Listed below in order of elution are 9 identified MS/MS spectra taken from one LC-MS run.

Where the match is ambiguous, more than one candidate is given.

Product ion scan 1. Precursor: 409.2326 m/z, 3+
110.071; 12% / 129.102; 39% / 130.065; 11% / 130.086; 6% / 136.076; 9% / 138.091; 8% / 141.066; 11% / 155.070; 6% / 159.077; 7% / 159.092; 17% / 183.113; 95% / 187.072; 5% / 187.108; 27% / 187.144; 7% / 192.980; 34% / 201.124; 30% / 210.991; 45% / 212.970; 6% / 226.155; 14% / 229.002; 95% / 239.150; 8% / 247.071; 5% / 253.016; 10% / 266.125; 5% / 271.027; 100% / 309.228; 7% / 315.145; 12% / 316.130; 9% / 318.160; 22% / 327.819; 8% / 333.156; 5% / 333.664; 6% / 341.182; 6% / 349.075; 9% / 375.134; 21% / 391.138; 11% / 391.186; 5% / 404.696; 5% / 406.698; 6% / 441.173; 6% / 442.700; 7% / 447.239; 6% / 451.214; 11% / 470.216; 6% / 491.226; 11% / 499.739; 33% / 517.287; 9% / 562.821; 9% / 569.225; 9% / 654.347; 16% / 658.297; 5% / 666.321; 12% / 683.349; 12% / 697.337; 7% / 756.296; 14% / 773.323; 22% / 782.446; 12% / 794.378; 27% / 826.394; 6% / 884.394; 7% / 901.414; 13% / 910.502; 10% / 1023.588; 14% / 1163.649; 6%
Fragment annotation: y4 at 517.287; y5 +H at 654.347; y6 +K at 782.446; y7 +Q at 910.502; y8 +I at 1023.588; y9++ +T at 562.821; y7-NH3++ at 447.239; imm(H) at 110.071; imm(W) at 159.092
Sequence: TTIQKHVRGW (very likely)
Share of listed intensity explained: 10%
Backbone bonds with an ion: 6 of 9
Precursor neutral mass: 1224.676 Da

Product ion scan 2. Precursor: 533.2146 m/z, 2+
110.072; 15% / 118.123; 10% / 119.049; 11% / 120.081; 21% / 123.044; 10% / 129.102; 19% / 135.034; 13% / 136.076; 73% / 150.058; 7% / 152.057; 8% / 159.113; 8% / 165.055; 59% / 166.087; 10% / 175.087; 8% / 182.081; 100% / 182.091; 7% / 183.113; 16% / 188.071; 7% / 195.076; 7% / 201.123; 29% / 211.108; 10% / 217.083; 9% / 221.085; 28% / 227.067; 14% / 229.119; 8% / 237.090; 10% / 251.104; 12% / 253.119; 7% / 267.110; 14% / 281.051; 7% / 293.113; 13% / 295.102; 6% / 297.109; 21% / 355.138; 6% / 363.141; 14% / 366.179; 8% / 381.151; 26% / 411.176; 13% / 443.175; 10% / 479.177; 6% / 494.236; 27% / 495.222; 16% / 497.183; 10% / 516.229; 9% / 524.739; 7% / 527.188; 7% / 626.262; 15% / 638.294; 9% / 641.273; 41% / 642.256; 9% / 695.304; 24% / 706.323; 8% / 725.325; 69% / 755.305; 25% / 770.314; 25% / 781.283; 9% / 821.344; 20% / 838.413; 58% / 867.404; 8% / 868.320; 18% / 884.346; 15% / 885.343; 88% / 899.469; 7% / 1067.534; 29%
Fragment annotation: y1 +Y at 182.081; b2 +VE at 229.119; b3 +H at 366.179; b4 +E at 495.222; b5 +M at 626.262; b6 +E at 755.305; b7 +E at 884.346; y2-H2O at 293.113; b2-H2O at 211.108; a2 at 201.123; imm(H) at 110.072; imm(Y) at 136.076
Sequence: VEHEMEEY (near certain)
Share of listed intensity explained: 27%
Backbone bonds with an ion: 6 of 7
Precursor neutral mass: 1064.415 Da

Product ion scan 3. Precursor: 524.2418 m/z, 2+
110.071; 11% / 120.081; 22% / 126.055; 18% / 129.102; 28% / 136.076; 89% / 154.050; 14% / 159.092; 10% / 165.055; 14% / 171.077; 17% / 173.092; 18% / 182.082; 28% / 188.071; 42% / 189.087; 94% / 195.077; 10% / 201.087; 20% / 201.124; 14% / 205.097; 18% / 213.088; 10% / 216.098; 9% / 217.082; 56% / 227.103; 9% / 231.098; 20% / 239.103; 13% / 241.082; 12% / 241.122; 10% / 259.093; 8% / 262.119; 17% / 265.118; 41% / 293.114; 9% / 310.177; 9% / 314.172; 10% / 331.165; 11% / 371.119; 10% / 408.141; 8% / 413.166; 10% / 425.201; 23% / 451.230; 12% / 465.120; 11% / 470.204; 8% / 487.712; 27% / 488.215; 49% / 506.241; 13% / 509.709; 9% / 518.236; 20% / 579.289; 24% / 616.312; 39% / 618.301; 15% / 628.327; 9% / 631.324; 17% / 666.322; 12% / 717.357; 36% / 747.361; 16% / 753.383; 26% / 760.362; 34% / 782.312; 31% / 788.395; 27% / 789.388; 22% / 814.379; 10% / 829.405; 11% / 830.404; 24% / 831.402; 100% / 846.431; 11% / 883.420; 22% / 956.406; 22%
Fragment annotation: y4 at 518.236; y5 +I at 631.324; y6 +E at 760.362; y7 +A at 831.402; b2 +SE at 217.082; y7-NH3 at 814.379; a2 at 189.087; AEI internal at 314.172; AEIH internal at 451.230; imm(H) at 110.071; imm(F) at 120.081
Sequence: SEAEIHQSF (near certain)
Share of listed intensity explained: 27%
Backbone bonds with an ion: 4 of 8
Precursor neutral mass: 1046.469 Da
Likely also present: EEATKPEGW (2+, m/z 523.74): y1 at 205.097; b2 at 259.093; y2 at 262.119; y4 at 488.215; y5 at 616.312; y6 at 717.357; y7 at 788.395

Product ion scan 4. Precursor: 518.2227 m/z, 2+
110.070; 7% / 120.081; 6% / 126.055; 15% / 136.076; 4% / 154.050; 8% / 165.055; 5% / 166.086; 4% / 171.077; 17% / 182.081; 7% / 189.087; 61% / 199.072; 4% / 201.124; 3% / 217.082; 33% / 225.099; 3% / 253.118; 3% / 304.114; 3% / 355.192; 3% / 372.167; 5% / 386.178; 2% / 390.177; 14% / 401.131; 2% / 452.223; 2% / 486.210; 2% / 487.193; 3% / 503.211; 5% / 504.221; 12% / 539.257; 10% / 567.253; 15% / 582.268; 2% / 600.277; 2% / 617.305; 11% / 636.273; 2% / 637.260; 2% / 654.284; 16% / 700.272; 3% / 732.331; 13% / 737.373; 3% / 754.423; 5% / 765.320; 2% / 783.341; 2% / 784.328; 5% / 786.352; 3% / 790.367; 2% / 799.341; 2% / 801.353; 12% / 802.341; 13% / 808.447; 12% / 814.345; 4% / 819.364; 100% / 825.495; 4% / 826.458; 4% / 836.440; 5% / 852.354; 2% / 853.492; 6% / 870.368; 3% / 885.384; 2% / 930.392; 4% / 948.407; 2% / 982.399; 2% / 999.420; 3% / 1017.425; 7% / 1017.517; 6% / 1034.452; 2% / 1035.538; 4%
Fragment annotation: y1 +F at 166.086; y2 +S at 253.118; y3 +H at 390.177; y4 +N at 504.221; y5 +L at 617.305; y6 +D at 732.331; y7 +S at 819.364; y8 +E at 948.407; b2 +SE at 217.082; b3 +S at 304.114; b8 at 870.368; y3-H2O at 372.167; y4-H2O at 486.210; y4-NH3 at 487.193; y5-NH3 at 600.277; y7-H2O at 801.353; y7-NH3 at 802.341; y8-H2O at 930.392; b2-H2O at 199.072; b4-H2O at 401.131; b7-H2O at 765.320; b8-H2O at 852.354; a2 at 189.087; HS internal at 225.099; LNHS internal at 452.223; imm(H) at 110.070; imm(F) at 120.081
Sequence: SESDLNHSF (near certain)
Share of listed intensity explained: 62%
Backbone bonds with an ion: 8 of 8
Precursor neutral mass: 1034.431 Da

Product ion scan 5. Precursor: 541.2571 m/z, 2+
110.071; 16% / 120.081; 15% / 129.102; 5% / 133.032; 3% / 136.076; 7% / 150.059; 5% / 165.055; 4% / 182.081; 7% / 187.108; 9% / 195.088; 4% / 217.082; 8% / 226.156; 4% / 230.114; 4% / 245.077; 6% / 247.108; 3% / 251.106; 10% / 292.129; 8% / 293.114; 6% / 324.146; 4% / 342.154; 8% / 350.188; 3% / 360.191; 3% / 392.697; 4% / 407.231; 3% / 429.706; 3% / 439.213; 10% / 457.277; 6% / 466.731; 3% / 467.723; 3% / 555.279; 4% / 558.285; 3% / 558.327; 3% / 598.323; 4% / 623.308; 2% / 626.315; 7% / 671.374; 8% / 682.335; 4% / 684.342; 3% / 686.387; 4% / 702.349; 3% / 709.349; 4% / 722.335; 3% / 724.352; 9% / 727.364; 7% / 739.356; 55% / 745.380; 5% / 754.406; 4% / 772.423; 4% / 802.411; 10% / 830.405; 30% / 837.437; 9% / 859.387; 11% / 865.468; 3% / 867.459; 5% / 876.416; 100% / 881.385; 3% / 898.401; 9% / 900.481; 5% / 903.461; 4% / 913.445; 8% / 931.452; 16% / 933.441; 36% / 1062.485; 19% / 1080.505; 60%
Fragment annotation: y1 +Y at 182.081; y3 +PK at 407.231; y5 +ES at 623.308; y6 +T at 724.352; y7 +L at 837.437; b2 +DE at 245.077; a2 at 217.082; imm(Y) at 136.076
Sequence: DELTESPKY (very likely)
Share of listed intensity explained: 8%
Backbone bonds with an ion: 5 of 8
Precursor neutral mass: 1080.500 Da
Likely also present: DVKGGTLTQY (2+, m/z 541.28): b7 at 671.374; b8 at 772.423; y8 at 867.459; b9 at 900.481

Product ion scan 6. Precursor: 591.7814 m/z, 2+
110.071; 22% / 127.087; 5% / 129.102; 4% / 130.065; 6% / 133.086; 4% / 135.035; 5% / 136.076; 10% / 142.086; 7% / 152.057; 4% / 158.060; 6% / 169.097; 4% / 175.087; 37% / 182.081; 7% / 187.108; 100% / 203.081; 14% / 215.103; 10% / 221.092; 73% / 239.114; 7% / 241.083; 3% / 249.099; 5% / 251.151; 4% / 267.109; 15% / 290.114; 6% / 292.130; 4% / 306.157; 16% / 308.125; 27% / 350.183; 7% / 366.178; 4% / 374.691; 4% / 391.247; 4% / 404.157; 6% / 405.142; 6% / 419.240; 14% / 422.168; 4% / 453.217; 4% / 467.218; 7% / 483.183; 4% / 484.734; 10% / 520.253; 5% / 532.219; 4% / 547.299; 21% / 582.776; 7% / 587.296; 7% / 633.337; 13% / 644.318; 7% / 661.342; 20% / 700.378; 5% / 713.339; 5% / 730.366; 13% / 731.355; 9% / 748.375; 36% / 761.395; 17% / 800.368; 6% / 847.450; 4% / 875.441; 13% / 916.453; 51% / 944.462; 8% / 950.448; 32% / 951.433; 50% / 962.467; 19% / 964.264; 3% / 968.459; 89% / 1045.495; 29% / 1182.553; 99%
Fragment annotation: y4 at 587.296; y5 +L at 700.378; y7 +SE at 916.453; y8 +E at 1045.495; b2 +HE at 267.109; b4 +SE at 483.183; b2-H2O at 249.099; a2 at 239.114; parent-H2O++ at 582.776; parent at 1182.553; imm(H) at 110.071
Sequence: HESELPREW (very likely)
Share of listed intensity explained: 24%
Backbone bonds with an ion: 4 of 8
Precursor neutral mass: 1181.548 Da

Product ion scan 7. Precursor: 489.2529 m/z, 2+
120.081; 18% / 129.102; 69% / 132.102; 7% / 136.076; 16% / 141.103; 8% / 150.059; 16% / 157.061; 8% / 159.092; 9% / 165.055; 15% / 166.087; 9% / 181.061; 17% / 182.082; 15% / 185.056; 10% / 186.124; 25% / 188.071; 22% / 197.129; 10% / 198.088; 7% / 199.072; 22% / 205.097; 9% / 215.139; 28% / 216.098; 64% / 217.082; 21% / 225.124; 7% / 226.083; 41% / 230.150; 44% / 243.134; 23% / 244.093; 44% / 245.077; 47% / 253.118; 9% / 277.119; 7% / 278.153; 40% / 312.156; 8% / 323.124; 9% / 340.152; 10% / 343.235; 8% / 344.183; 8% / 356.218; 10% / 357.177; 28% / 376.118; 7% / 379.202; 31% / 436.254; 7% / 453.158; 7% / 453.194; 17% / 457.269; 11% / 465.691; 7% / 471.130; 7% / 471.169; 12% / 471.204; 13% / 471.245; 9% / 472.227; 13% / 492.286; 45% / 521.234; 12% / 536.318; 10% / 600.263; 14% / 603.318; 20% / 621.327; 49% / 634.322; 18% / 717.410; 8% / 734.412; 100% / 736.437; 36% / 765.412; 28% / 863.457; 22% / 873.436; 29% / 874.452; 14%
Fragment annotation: y1 +M at 150.059; y2 +K at 278.153; y3 +T at 379.202; y4 +L at 492.286; y5 +E at 621.327; y6 +L at 734.412; y7 +E at 863.457; b2 +NE at 244.093; b3 +L at 357.177; y5-H2O at 603.318; b2-H2O at 226.083; b3-NH3 at 340.152; a2 at 216.098; LTK internal at 343.235; ELT internal at 344.183; LEL internal at 356.218; LELT internal at 457.269
Sequence: NELELTKM (near certain)
Share of listed intensity explained: 41%
Backbone bonds with an ion: 7 of 7
Precursor neutral mass: 976.491 Da

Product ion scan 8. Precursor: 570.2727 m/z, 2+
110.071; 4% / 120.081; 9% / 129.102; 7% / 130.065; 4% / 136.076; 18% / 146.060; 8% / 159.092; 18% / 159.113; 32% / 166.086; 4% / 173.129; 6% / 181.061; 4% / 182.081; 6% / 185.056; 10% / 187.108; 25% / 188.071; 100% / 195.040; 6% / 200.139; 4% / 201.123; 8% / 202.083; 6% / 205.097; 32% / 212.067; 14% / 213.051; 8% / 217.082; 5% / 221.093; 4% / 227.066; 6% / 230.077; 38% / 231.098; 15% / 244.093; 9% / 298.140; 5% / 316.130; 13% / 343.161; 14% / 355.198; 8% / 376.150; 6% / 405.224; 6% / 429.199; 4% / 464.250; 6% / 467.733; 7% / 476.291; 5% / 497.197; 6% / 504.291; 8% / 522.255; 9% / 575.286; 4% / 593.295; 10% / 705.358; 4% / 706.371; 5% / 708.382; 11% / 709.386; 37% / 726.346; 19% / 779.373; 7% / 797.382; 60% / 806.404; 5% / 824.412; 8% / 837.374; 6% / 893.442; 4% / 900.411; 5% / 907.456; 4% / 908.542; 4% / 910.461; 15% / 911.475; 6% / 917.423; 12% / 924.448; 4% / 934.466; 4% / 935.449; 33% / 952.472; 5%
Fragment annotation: y1 +W at 205.097; y5 at 726.346; y6 +A at 797.382; y7 +I at 910.461; b2 +DN at 230.077; b3 +I at 343.161; b6 +AKY at 705.358; b7 +T at 806.404; b8 +E at 935.449; y2-H2O at 316.130; y6-H2O at 779.373; y7-NH3 at 893.442; b2-H2O at 212.067; b2-NH3 at 213.051; a2 at 202.083; a8 at 907.456; AK internal at 200.139; TE internal at 231.098; AKYT internal at 464.250; IAKY internal at 476.291; KYTE internal at 522.255; imm(Y) at 136.076; imm(W) at 159.092
Sequence: DNIAKYTEW (near certain)
Share of listed intensity explained: 45%
Backbone bonds with an ion: 6 of 8
Precursor neutral mass: 1138.531 Da

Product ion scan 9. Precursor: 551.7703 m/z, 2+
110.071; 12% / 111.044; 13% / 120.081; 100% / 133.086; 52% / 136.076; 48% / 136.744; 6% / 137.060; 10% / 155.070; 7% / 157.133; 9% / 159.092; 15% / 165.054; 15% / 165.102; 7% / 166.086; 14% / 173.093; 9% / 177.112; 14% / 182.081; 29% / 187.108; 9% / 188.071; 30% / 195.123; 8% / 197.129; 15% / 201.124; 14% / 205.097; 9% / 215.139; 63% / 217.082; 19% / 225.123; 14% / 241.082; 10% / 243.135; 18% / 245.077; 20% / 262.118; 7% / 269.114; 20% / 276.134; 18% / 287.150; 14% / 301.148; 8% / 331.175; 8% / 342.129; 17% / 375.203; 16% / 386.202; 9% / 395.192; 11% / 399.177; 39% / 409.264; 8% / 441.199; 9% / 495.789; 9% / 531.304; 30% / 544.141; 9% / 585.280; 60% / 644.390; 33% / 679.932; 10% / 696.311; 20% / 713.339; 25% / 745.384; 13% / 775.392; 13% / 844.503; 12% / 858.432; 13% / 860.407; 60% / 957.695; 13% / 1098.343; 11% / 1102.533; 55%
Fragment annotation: y1 +W at 205.097; y2 +G at 262.118; y3 +H at 399.177; y5 +SV at 585.280; y6 +Q at 713.339; y7 +F at 860.407; b2 +EL at 243.135; y6-NH3 at 696.311; b2-H2O at 225.123; a2 at 215.139; parent at 1102.533; imm(H) at 110.071; imm(F) at 120.081; imm(W) at 159.092
Sequence: ELFQSVHGW (near certain)
Share of listed intensity explained: 43%
Backbone bonds with an ion: 6 of 8
Precursor neutral mass: 1101.526 Da

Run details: Sample: Homo sapiens. Experimental condition: material: primary tumor tissue (large intestine); clinical group: colorectal adenocarcinoma; extract: HLA class I peptides (W6/32 immunoprecipitation). Take into account that no protease digestion was applied to these peptides. Instrument | Orbitrap Ascend.